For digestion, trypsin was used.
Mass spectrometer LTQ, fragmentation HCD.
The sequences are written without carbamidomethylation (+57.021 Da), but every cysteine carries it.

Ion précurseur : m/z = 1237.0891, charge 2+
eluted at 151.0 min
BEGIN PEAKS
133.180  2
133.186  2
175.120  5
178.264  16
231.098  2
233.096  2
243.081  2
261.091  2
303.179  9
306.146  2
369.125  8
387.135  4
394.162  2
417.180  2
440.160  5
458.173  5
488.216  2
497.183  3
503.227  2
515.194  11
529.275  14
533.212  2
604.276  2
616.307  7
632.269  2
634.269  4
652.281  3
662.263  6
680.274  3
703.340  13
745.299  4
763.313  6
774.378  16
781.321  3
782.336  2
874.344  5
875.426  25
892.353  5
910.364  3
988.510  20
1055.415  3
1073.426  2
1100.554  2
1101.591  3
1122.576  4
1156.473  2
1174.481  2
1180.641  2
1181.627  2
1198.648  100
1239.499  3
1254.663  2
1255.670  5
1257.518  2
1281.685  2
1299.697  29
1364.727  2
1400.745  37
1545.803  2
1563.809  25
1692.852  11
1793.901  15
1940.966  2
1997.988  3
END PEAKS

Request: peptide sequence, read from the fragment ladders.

With a charge of 2+, the precursor at m/z 1237.0891 amounts to 2472.164 Da as a neutral molecule.

From a start of water plus a proton (19.018), the y ions read from the C-terminal end:
y1 175.120: +156.102 = R
y(n) 303.179: +128.059 = a mass that would fit Q, or A + G
y(n) 529.275: +226.096 = a mass that would fit E + P
y(n) 616.307: +87.032 = S
y(n) 703.340: +87.033 = S
y(n) 774.378: +71.038 = A
y(n) 875.426: +101.048 = T
y(n) 988.510: +113.084 = L/I
y(n) 1101.591: +113.081 = L/I
y(n) 1198.648: +97.057 = P
y(n) 1299.697: +101.049 = T
y(n) 1400.745: +101.048 = T
y(n) 1563.809: +163.064 = Y
y(n) 1692.852: +129.043 = E
y(n) 1793.901: +101.049 = T
y(n) 1940.966: +147.065 = F
y(n) 1997.988: +57.022 = G
MH+ - last y ion: 475.18 = a gap that this step does not resolve

b ions in order from the N-terminus, measured from a proton (1.007):
b2 261.091: +260.084 = a mass that would fit E + M
b(n) 680.274: +419.183 = a gap that this step does not resolve
b(n) 781.321: +101.047 = T
b(n) 910.364: +129.043 = E
b(n) 1073.426: +163.062 = Y
b(n) 1174.481: +101.055 = T

Across the two ladders, b 261.091 to the complement of y 1997.988: 215.10 = a mass that would fit N + T, or Q + S

These singly charged ions give only part of the sequence: (260.084 Da)(215.10 Da)GFTEYTTPLLTASS(226.096 Da)(128.059 Da)R. I and L are not distinguished.

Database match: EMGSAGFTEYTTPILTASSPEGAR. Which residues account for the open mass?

260.084: EM, 260.083 by calculation
215.10: GSA, 215.091 by calculation
226.096: PE, 226.095 by calculation
128.059: GA, 128.059 by calculation
Its calculated mass is 2472.148 Da, and the precursor gives 2472.164.

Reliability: 99%
Matched peaks:
y12: 1198.648
y14: 1400.745
y13: 1299.697
y9: 875.426
y15: 1563.809
y10: 988.510
y8: 774.378
y17: 1793.901
y5: 529.275
y7: 703.340
b6-H2O: 515.194
y16: 1692.852
y3: 303.179
y6: 616.307
b7-H2O: 662.263
b8-H2O: 763.313
b5-H2O: 458.173
y1: 175.120
b9-H2O: 892.353
b4-H2O: 387.135
b10-H2O: 1055.415
y11: 1101.591
y19: 1997.988
a7: 652.281
b8: 781.321
b7: 680.274
b9: 910.364
b11-H2O: 1156.473
b2-H2O: 243.081
y12-H2O: 1180.641
b12-H2O: 1257.518
b10: 1073.426
y12-NH3: 1181.627
y18: 1940.966
y13-H2O: 1281.685
internal-TE: 231.098
b2: 261.091
a2: 233.096
internal-TEY: 394.162
internal-GFT: 306.146
b11: 1174.481
y15-H2O: 1545.803